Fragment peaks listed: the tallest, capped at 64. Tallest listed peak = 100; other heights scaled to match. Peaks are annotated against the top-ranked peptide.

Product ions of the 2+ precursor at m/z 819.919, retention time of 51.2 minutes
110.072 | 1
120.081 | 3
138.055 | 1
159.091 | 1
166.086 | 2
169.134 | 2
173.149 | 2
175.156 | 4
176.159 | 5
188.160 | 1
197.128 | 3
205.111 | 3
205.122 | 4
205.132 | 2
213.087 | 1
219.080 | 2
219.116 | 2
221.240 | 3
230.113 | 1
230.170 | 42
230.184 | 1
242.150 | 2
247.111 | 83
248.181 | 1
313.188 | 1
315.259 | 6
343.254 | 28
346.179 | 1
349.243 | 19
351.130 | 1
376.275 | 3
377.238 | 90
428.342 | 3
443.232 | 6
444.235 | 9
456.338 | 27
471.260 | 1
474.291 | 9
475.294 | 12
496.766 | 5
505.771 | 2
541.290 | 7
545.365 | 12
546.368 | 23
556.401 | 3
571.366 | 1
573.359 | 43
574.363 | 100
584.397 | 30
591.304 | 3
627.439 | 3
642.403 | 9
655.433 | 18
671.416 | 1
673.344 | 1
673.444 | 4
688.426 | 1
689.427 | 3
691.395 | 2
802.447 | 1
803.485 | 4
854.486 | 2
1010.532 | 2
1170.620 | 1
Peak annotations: y1 +F = 166.086, b1 +[+229.1629]-L = 343.254, b3 +DL = 571.366, b4 +A = 642.403, b6 +PD = 854.486, b10 = 1170.620, b8-18 = 1010.532, a1 = 315.259, imm. F = 120.081, cleaved tag = 230.170
Best candidate: [+229.1629]-LDLAPDSSAAM[+15.9949]VGF (tentative, 60%); else none of these (tentative, 40%)
Measured neutral mass: 1637.823 Da

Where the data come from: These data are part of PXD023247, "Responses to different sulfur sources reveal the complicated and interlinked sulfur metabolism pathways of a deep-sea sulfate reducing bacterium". The biological material was derived from Oceanidesulfovibrio marinus. Sample details: run type: fraction series; strain: CS1; material: cells. Enzyme used for proteolysis: trypsin. MS2 spectra: HCD, acquired on Q Exactive Plus.